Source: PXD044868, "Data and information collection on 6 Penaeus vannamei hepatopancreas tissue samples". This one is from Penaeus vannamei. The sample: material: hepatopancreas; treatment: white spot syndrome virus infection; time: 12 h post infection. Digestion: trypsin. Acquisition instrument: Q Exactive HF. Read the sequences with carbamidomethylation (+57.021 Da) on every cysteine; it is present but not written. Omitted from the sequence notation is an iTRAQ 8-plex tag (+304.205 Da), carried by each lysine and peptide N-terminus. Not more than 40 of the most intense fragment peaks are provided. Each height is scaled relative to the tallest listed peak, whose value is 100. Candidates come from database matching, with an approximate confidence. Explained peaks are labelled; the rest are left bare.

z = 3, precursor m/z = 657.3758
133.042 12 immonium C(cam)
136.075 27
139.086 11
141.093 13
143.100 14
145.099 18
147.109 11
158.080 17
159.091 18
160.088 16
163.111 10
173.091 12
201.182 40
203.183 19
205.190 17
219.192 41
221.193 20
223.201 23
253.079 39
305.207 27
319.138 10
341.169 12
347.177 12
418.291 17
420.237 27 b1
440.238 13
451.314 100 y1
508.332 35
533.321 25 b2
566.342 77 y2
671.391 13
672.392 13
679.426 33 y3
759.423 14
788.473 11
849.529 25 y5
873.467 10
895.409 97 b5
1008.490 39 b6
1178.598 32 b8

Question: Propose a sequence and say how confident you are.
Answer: DICSDILGLLDK
Confidence: confident

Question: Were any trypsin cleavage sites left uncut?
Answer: No missed cleavages.

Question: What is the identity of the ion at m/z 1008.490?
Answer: That's b6 at m/z 1008.490, in other words the first 6 residues (DICSDI), charge 1+.

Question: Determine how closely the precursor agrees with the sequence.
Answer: The expected m/z is 657.3745, making the error +2.0 ppm.

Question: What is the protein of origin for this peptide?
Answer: 14-3-3 protein epsilon (C7M84_020788, A0A3R7LQ50), residues 303 to 314 (other genes whose proteins hold it: 2).